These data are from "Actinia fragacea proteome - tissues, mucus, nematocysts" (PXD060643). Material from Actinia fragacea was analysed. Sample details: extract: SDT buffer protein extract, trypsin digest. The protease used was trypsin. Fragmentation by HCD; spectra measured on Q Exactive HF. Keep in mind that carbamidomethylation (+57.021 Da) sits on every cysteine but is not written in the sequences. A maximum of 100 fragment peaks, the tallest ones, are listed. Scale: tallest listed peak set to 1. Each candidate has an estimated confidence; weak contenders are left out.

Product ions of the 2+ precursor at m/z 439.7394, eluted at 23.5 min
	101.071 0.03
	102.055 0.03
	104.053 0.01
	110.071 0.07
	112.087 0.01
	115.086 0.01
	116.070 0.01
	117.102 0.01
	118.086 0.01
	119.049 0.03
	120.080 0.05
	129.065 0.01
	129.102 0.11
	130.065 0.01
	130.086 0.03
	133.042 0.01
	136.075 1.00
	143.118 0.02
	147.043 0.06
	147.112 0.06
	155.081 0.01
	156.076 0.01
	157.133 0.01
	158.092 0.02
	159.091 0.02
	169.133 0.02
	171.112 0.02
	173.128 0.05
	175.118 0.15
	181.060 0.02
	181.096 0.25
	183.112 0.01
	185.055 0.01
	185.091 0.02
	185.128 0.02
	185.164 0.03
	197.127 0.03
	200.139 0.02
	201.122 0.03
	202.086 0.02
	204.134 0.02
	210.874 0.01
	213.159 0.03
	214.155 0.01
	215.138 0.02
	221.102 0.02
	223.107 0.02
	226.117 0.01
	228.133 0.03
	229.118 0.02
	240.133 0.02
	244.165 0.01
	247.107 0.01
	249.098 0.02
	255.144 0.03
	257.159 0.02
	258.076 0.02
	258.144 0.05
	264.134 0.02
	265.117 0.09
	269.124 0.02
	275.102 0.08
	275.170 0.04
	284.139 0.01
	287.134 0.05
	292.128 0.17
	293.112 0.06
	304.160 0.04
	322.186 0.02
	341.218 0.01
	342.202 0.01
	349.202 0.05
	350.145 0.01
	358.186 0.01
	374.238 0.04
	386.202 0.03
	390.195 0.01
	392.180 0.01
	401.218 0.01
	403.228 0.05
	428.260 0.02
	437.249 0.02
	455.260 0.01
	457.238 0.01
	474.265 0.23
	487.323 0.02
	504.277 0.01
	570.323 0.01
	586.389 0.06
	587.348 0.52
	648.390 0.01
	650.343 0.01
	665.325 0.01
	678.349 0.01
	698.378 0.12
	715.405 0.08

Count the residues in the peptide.
7 residues.

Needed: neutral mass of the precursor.
877.464 Da, which is the difference m/z − 1.00728 multiplied by 2.

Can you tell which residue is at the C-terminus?
R, that is, arginine.

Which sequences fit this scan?
YQIAVER
Probability: 99%

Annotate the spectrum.
101.071 -> imm Q; 102.055 -> imm E; 112.087 -> imm R-NH3; 136.075 -> imm Y; 143.118 -> AV-CO internal; 157.133 -> IA-CO internal; 158.092 -> y1-NH3; 171.112 -> AV internal; 175.118 -> y1; 185.128 -> IA internal; 201.122 -> VE-CO internal; 229.118 -> VE internal; 264.134 -> a2; 275.102 -> b2-NH3; 287.134 -> y2-NH3; 292.128 -> b2; 304.160 -> y2; 349.202 -> y6-H2O^2+; 386.202 -> y3-NH3; 403.228 -> y3; 457.238 -> y4-NH3; 474.265 -> y4; 570.323 -> y5-NH3; 587.348 -> y5; 698.378 -> y6-NH3; 715.405 -> y6

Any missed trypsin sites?
No missed cleavages.

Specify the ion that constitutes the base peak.
The ion imm Y gives the peak at m/z 136.075; it corresponds to the immonium ion of tyrosine.